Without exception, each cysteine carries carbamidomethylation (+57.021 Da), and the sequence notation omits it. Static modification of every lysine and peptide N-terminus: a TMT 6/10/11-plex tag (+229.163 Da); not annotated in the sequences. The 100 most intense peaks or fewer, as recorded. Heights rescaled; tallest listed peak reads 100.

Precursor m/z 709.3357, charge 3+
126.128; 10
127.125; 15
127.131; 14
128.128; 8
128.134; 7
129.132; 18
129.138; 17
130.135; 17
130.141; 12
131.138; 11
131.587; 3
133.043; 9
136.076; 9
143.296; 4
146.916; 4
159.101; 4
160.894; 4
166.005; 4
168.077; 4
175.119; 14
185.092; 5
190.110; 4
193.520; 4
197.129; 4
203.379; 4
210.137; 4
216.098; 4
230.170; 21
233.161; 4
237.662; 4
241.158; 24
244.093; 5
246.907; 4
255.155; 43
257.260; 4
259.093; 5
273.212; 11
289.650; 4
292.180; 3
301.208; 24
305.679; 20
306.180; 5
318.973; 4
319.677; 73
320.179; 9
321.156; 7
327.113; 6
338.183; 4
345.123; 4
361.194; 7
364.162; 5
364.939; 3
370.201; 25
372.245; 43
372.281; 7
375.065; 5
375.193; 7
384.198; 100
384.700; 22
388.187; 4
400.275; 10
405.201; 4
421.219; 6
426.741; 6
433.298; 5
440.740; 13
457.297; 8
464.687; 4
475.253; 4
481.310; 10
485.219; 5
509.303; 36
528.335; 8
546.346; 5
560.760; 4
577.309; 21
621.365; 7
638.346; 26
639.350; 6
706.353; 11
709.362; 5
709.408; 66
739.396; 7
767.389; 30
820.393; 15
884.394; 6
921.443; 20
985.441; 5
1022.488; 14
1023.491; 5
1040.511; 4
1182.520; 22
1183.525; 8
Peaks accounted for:
  175.119 y1
  338.183 y2
  485.219 y3
  321.156 y5^2+
  884.394 y7
  985.441 y8
  301.208 b1
  372.245 b2
  509.303 b3
  255.155 b3^2+
  638.346 b4
  319.677 b4^2+
  767.389 b5
  384.198 b5^2+
  440.740 b6^2+
  1040.511 b7
  421.219 y3-CH4SO
  577.309 y5-CH4SO
  706.353 y6-CH4SO
  820.393 y7-CH4SO
  921.443 y8-CH4SO
  1182.520 y10-CH4SO
  375.193 b5-H2O^2+
  1022.488 b7-H2O
  273.212 a1
  481.310 a3
  739.396 a5
  216.098 int TN
  244.093 int NE
  259.093 int EE
  133.043 immonium C(cam)
  136.076 immonium Y
  230.170 tag ion
  126.128 reporter
  127.125 reporter
  127.131 reporter
  128.128 reporter
  128.134 reporter
  129.132 reporter
  129.138 reporter
  130.135 reporter
  130.141 reporter
  131.138 reporter
  320.179 b4^2+ M+1
  384.700 b5^2+ M+1
  639.350 b4 M+1
  1023.491 b7-H2O M+1
  1183.525 y10-CH4SO M+1
Possible peptides: {"AAHEEICTTNEGVM[Oxidation]YR": "99%"}
Precursor mass error: +3.8 ppm | Cleavages seen: 13 of 15 | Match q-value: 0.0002 | Organism: Mus musculus | Measured neutral mass: 2124.985 Da

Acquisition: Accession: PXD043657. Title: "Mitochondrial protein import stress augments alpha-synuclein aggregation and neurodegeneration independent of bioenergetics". Sample from Mus musculus. Conditions of this sample: material: spinal cord, Triton X-100 insoluble fraction; extract: 0.5% Triton X-100 insoluble fraction. Proteolytic enzyme: trypsin. Note that the instrument was Orbitrap Fusion Lumos.